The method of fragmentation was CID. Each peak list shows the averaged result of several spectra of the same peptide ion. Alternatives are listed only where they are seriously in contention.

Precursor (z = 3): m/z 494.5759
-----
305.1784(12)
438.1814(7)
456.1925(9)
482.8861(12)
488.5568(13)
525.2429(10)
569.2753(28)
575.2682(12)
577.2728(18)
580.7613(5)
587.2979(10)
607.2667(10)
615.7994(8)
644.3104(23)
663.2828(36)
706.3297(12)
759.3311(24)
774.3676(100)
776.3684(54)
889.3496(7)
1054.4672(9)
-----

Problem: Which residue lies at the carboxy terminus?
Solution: K, lysine.

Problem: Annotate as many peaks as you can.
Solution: {"305.1784": "y3 +ASK", "663.2828": "y6 +DNE", "776.3684": "y7 +L", "587.2979": "y10^2 +FLH", "615.7994": "y11^2 +G", "644.3104": "y12^2 +G", "456.1925": "b5", "569.2753": "b6 +L", "706.3297": "b7 +H", "759.3311": "y7-17", "438.1814": "b5-18"}

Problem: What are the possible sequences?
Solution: GHGGFLHLDNEASK
Confidence: secure, 99%

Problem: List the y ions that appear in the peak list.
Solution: y3, y6, y7, y10, y11 and y12.